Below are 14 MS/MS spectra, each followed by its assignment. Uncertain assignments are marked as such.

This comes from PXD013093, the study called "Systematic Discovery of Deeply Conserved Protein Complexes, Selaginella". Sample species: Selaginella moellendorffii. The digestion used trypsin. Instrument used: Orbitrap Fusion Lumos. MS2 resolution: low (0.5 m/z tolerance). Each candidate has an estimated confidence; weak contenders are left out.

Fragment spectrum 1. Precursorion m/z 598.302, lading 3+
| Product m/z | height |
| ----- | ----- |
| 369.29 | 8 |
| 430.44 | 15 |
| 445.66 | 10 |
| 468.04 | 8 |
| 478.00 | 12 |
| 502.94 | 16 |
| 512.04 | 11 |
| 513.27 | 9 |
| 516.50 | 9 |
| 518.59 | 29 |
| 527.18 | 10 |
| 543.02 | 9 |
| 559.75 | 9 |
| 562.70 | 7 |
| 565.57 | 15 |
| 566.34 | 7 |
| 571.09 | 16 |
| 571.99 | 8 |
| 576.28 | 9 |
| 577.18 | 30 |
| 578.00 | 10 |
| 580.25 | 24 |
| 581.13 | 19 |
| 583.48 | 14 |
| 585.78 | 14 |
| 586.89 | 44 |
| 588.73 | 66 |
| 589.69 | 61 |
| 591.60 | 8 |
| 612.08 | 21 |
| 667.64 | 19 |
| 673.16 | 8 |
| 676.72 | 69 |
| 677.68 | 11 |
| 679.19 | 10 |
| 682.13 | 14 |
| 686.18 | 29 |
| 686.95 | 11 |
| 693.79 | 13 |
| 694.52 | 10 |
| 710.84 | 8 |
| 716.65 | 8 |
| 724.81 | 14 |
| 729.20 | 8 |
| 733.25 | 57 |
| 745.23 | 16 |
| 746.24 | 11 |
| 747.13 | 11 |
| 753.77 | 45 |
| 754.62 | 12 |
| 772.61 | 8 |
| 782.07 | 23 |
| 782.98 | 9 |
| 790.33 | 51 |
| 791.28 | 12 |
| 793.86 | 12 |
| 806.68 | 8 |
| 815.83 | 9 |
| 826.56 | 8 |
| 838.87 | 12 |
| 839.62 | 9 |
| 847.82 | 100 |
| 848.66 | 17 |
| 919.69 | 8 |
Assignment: unknown
Measured neutral mass: 1791.884 Da

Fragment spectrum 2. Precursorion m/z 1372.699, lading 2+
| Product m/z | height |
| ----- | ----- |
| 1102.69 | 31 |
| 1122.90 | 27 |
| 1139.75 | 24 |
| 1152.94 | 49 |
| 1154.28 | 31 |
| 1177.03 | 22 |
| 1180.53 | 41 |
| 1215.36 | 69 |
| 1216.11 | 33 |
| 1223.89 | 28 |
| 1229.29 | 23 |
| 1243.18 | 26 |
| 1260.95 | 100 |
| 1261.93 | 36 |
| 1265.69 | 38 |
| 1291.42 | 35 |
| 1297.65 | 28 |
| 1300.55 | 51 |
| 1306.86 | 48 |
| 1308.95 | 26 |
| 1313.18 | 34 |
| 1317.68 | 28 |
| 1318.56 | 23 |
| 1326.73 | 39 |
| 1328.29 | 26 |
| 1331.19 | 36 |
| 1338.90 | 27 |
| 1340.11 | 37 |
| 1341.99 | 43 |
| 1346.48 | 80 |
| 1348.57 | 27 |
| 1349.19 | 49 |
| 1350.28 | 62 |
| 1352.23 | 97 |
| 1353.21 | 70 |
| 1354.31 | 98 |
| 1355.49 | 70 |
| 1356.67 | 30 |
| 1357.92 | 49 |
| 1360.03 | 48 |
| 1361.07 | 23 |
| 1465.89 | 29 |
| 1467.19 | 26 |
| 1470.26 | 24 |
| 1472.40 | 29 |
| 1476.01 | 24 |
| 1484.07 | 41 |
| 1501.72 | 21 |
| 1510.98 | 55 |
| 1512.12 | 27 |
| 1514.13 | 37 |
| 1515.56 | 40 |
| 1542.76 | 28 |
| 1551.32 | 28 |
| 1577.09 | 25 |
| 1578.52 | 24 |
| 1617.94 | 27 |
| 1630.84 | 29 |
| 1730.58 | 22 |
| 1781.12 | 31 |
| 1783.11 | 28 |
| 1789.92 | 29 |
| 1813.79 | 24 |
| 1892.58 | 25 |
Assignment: unassigned
Measured neutral mass: 2743.383 Da

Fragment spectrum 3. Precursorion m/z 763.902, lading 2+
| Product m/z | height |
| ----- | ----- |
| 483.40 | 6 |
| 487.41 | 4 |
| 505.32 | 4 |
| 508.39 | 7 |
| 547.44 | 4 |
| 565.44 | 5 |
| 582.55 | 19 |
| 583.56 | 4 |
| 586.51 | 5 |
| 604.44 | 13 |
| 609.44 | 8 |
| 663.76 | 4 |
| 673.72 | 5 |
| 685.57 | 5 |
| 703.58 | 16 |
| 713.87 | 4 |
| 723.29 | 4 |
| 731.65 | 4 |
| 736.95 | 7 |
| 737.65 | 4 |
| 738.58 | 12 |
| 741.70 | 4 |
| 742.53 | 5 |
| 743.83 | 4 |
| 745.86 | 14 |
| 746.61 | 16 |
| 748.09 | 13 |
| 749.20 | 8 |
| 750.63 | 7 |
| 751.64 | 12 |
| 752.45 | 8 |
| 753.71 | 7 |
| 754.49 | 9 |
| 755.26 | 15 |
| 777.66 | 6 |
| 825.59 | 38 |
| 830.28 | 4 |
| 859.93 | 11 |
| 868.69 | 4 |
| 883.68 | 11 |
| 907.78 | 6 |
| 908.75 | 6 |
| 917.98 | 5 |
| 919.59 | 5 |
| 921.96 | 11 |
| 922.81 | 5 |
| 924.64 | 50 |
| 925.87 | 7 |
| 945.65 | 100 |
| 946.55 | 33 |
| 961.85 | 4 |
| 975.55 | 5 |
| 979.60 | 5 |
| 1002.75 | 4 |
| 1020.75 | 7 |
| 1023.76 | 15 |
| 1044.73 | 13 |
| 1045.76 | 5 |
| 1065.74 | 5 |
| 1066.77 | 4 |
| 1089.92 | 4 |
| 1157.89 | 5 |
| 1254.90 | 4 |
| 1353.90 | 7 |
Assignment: unidentified
Measured neutral mass: 1525.789 Da

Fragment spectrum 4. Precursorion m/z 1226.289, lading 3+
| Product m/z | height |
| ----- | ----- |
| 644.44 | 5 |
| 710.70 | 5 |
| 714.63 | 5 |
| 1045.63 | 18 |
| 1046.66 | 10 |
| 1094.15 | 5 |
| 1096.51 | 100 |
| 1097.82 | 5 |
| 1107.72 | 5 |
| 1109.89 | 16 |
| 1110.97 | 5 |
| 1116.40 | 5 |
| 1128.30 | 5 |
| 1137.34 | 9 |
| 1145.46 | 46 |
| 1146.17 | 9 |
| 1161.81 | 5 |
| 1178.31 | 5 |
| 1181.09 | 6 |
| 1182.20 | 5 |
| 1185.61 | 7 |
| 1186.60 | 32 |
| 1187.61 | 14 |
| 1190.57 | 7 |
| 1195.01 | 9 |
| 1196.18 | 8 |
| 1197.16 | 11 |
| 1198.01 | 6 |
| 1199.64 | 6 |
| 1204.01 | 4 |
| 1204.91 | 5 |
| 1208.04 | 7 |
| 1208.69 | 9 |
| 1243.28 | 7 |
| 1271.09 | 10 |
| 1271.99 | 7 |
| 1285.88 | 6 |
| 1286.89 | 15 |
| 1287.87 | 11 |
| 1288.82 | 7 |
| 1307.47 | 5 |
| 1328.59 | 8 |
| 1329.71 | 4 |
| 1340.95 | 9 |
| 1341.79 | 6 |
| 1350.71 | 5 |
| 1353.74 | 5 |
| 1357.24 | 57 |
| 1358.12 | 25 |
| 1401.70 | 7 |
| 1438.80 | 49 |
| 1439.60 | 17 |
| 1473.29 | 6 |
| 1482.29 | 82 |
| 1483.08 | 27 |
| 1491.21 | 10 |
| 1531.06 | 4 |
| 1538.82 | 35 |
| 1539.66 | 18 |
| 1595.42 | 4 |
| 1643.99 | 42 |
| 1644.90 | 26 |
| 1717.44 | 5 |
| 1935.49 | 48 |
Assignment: no confident match
Measured neutral mass: 3675.845 Da

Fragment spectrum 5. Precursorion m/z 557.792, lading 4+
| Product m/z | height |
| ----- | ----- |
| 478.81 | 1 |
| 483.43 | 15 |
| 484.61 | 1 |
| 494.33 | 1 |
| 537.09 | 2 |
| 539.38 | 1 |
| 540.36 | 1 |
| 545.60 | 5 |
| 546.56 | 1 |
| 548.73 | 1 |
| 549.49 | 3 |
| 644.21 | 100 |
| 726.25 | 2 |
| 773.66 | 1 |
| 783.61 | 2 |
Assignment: none found
Measured neutral mass: 2227.139 Da

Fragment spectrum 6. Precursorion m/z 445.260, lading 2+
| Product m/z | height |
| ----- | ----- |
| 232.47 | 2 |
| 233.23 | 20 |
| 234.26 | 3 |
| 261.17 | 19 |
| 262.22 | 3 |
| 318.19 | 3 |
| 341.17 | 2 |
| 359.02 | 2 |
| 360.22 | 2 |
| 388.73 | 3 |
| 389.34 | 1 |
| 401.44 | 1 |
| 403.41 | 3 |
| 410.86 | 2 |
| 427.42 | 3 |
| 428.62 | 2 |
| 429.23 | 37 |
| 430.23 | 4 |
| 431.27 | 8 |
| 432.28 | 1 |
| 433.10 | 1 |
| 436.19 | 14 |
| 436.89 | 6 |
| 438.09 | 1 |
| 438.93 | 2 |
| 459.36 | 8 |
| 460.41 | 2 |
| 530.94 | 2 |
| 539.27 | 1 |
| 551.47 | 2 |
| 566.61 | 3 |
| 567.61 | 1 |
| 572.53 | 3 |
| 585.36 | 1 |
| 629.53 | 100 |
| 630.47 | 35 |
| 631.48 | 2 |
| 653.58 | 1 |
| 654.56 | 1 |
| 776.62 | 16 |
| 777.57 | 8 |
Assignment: IFGLGTGPK (60%); else another sequence or form (40%)
Measured neutral mass: 888.505 Da
Identified fragments: a(2) = 233.23; b(2) = 261.17; b(3) = 318.19; a(4) = 403.41; b(4) = 431.27; b(4) 13C = 432.28; prec-H2O^2 = 436.19; y(5) = 459.36; y(5) 13C = 460.41; y(6) = 572.53; y(7) = 629.53; y(7) 13C = 630.47; y(8) = 776.62; y(8) 13C = 777.57

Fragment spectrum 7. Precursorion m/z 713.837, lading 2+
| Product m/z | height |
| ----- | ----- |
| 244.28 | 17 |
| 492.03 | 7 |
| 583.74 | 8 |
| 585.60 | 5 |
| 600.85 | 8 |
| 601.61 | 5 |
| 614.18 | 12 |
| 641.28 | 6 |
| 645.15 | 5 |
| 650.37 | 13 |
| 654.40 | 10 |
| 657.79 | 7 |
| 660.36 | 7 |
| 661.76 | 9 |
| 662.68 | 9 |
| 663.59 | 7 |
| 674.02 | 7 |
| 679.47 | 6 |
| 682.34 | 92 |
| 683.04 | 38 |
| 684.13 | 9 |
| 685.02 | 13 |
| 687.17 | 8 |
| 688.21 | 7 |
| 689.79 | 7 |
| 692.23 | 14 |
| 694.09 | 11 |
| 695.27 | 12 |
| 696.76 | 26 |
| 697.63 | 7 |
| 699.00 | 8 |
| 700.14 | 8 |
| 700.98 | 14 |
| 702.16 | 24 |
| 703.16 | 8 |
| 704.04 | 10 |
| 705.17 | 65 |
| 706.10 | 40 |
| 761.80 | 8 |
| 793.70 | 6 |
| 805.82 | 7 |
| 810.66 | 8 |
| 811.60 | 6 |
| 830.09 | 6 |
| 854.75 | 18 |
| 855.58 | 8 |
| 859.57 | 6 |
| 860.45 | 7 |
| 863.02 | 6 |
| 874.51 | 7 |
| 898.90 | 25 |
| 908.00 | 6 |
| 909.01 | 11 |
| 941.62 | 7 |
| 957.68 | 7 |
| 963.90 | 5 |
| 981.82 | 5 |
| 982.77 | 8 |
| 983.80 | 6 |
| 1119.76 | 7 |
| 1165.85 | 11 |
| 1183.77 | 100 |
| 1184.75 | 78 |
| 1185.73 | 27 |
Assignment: LSGDM(+15.99)NPLHSDPK (45%); else another sequence or form (55%)
Measured neutral mass: 1425.659 Da
Identified fragments: y(2) = 244.28; y(10)^2 = 585.60; y(11)^2 = 614.18; y(12)^2 = 657.79; y(6)-NH3 = 679.47; y(6) = 696.76; y(6) 13C = 697.63; prec-H2O^2 = 705.17; y(7) = 793.70; b(9) = 981.82; b(11) = 1183.77; b(11) 13C = 1184.75

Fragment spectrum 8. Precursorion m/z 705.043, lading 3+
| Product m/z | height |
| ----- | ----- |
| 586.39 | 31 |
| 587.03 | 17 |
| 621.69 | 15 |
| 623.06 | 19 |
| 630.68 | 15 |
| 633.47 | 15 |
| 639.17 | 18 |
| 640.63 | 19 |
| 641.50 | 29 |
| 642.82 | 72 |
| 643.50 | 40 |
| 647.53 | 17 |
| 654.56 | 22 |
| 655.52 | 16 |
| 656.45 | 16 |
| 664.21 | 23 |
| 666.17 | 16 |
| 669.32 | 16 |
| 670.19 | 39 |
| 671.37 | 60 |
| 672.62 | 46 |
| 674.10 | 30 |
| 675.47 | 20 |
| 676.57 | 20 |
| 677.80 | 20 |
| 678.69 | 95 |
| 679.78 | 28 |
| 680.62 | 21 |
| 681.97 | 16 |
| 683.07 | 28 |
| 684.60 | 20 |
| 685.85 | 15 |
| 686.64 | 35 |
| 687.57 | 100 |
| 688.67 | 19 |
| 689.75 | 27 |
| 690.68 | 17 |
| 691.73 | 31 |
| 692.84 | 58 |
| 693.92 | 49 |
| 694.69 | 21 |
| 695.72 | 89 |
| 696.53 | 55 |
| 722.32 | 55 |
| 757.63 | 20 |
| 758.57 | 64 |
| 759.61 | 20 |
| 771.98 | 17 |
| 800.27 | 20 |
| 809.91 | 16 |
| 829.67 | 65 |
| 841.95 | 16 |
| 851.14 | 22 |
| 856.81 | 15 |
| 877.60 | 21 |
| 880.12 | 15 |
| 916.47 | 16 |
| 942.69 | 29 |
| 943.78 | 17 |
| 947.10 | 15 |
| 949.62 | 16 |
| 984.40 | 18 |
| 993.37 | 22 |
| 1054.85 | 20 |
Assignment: KEEHKPGFFAIASPPSTAAK (65%); else another sequence or form (35%)
Measured neutral mass: 2112.107 Da
Identified fragments: b(10)^2 = 586.39; b(11)^2 = 642.82; y(13)^2 or y(7)-NH3 = 654.56; y(7) = 671.37; b(12)^2 = 678.69; y(14)^2 = 683.07; b(13)^2 = 722.32; y(8) = 758.57; y(8) 13C = 759.61; y(9) = 829.67; y(10) = 942.69; y(10) 13C = 943.78; b(19)^2 or y(19)-H2O^2 = 984.40; y(19)^2 = 993.37

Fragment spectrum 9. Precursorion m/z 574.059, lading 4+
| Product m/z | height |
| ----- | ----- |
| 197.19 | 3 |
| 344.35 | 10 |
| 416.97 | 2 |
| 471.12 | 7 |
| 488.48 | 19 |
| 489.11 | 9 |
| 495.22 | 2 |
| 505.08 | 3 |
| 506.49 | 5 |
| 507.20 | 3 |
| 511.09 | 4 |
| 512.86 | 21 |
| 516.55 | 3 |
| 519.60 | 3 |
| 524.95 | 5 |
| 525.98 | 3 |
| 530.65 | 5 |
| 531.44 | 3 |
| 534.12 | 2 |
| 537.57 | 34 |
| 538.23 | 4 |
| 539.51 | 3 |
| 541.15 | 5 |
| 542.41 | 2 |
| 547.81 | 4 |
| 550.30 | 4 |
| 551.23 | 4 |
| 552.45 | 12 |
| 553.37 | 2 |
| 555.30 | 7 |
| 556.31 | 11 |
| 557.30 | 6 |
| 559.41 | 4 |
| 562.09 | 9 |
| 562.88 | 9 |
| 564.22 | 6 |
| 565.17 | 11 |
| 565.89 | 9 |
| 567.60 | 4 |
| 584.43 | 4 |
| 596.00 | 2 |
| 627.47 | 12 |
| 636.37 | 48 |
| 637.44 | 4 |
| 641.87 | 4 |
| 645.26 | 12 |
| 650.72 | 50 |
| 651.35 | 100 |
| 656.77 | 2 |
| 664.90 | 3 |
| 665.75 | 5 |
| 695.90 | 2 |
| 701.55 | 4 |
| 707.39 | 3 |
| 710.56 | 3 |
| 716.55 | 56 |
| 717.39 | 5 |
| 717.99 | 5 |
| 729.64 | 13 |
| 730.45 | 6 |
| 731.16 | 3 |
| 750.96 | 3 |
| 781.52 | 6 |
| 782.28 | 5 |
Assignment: none found
Measured neutral mass: 2292.207 Da

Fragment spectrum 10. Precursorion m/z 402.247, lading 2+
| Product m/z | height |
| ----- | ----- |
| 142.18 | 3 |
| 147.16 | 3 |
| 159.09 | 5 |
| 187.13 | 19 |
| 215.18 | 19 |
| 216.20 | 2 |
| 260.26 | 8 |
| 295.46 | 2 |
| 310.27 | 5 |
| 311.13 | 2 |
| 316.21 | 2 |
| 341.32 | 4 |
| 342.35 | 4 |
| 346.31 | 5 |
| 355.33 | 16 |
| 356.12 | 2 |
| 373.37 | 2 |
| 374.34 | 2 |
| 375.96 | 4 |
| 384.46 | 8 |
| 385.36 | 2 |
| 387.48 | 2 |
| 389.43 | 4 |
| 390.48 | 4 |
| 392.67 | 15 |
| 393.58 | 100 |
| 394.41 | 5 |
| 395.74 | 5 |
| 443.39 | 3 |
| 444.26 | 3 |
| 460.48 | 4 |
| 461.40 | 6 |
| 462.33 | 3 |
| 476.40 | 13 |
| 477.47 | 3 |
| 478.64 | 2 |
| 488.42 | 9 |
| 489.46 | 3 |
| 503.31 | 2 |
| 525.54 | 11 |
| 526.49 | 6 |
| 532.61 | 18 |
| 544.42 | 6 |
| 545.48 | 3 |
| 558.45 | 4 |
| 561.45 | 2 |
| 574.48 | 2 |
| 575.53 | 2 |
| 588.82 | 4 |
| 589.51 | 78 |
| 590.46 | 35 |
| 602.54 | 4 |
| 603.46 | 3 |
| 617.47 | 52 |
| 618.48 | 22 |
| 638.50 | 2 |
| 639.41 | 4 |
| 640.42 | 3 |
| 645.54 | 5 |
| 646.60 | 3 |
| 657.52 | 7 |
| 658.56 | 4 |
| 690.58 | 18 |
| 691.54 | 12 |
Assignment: ITISEIK (95%)
Molecular formula: C36H66N8O12 | Backbone bonds with an ion: 6 of 6 | Measured neutral mass: 802.479 Da
Identified fragments: y(1) = 147.16; a(2) = 187.13; b(2) = 215.18; y(2) = 260.26; b(3)-H2O = 310.27; y(3) = 389.43; prec-H2O^2 = 393.58; y(4) = 476.40; y(4) 13C = 477.47; b(5) = 544.42; b(5) 13C = 545.48; y(5) = 589.51; y(5) 13C = 590.46; b(6)-H2O = 639.41; b(6) = 657.52; b(6) 13C = 658.56; y(6) = 690.58

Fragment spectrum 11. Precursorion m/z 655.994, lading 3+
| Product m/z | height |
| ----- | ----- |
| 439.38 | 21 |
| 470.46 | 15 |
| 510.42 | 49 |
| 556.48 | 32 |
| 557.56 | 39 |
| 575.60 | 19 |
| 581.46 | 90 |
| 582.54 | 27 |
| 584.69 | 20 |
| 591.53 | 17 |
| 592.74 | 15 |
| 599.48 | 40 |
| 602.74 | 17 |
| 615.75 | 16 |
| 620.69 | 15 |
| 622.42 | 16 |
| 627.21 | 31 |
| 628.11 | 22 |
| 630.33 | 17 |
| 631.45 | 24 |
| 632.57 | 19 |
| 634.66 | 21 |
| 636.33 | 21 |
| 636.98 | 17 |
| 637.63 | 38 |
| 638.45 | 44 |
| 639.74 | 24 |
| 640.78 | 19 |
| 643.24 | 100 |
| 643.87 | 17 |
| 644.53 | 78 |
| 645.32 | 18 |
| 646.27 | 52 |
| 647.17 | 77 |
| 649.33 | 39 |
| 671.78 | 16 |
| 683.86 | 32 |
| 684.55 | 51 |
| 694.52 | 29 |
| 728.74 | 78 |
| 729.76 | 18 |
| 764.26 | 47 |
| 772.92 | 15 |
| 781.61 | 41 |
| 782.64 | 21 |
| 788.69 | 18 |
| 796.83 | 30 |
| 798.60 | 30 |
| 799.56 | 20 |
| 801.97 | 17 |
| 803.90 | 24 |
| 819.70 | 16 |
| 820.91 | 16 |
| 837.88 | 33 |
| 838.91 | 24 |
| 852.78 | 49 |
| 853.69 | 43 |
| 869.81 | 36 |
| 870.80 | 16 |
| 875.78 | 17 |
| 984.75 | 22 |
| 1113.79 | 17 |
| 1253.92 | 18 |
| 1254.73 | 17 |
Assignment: unassigned
Measured neutral mass: 1964.960 Da

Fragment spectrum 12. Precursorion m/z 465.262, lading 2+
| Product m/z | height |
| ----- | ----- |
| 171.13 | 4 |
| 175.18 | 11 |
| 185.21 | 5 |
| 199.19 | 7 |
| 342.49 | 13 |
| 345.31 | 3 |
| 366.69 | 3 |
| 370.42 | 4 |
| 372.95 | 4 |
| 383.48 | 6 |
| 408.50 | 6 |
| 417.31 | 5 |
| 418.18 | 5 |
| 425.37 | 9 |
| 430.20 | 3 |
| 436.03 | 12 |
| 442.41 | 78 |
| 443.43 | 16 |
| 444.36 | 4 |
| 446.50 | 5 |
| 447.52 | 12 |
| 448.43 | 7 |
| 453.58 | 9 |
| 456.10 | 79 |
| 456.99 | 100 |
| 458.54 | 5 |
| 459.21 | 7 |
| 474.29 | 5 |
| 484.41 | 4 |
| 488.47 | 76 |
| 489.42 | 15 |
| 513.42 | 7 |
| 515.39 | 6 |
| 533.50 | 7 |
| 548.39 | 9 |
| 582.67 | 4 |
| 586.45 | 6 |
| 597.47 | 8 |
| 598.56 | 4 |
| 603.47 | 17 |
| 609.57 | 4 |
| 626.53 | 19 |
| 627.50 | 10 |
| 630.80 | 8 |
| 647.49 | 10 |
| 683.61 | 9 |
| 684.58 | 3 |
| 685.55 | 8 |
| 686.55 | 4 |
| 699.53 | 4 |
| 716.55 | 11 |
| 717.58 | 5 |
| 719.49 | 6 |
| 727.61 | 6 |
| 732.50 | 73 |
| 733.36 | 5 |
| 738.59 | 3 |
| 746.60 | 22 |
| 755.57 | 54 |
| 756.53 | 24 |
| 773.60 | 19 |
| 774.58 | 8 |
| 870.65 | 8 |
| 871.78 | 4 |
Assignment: RGIDALER (98%)
Molecular formula: C38H68N14O13 | Backbone bonds with an ion: 7 of 7 | Measured neutral mass: 928.509 Da
Identified fragments: y(1) = 175.18; y(3) = 417.31; b(4)-NH3 = 425.37; b(4) = 442.41; b(4) 13C = 443.43; prec-H2O^2 = 456.10; y(4) = 488.47; y(4) 13C = 489.42; b(5) = 513.42; y(5)-NH3 = 586.45; y(5) = 603.47; b(6)-NH3 = 609.57; b(6) = 626.53; b(6) 13C = 627.50; y(6)-NH3 = 699.53; y(6) = 716.55; y(6) 13C = 717.58; a(7) = 727.61; b(7)-NH3 = 738.59; b(7) = 755.57; y(7) = 773.60; y(7) 13C = 774.58

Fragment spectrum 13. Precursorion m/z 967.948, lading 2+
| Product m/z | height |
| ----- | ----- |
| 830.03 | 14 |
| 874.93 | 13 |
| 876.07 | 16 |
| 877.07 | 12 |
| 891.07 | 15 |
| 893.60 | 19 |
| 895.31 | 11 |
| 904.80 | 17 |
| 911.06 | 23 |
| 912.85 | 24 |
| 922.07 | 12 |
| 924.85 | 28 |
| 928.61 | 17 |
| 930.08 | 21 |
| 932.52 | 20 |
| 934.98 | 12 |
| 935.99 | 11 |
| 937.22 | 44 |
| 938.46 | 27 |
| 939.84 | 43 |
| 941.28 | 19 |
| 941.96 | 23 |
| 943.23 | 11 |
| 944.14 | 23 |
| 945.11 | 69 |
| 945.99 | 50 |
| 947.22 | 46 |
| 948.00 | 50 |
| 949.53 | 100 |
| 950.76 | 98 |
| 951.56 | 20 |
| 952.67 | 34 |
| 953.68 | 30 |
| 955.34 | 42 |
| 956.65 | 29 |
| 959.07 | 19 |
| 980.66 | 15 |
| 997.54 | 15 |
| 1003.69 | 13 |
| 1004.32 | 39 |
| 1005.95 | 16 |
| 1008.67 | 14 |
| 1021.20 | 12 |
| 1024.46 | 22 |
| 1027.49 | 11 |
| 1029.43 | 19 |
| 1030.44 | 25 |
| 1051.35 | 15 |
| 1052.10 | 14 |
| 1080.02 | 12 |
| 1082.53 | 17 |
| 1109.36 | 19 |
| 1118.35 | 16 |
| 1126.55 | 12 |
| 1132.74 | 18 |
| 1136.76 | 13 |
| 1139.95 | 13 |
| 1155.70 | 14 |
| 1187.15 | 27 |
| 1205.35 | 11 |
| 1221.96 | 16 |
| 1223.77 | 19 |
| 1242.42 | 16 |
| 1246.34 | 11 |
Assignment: unassigned
Measured neutral mass: 1933.881 Da

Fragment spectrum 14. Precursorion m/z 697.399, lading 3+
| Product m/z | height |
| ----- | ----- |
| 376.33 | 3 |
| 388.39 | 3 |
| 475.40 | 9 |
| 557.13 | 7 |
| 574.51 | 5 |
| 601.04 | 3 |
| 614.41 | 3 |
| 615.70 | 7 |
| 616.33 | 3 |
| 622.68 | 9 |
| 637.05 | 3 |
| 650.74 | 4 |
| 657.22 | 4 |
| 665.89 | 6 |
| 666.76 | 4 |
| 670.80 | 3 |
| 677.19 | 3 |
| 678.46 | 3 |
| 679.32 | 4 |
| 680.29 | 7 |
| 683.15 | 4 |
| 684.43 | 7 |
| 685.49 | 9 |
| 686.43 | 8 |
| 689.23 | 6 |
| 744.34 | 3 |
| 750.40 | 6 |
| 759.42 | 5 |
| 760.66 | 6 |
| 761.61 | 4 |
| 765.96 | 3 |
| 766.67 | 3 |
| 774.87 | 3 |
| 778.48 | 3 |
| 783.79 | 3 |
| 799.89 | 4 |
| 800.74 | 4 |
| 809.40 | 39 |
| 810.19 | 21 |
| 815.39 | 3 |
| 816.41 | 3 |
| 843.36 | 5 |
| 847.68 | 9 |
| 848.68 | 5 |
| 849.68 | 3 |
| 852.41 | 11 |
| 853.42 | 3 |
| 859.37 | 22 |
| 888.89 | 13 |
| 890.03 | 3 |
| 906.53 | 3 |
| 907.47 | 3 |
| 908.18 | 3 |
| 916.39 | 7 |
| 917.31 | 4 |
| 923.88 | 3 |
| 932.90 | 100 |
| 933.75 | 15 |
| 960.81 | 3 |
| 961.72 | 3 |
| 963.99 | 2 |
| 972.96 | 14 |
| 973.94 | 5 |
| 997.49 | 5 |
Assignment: ALNHPANILSVLSWVSQLK (55%); else another sequence or form (45%)
Measured neutral mass: 2089.175 Da
Identified fragments: y(3) = 388.39; y(4) = 475.40; y(5) = 574.51; b(12)^2 = 622.68; y(6) = 760.66; y(6) 13C = 761.61; y(7) = 847.68; y(7) 13C = 848.68; b(16)^2 = 852.41; y(8) = 960.81; b(18)^2 = 972.96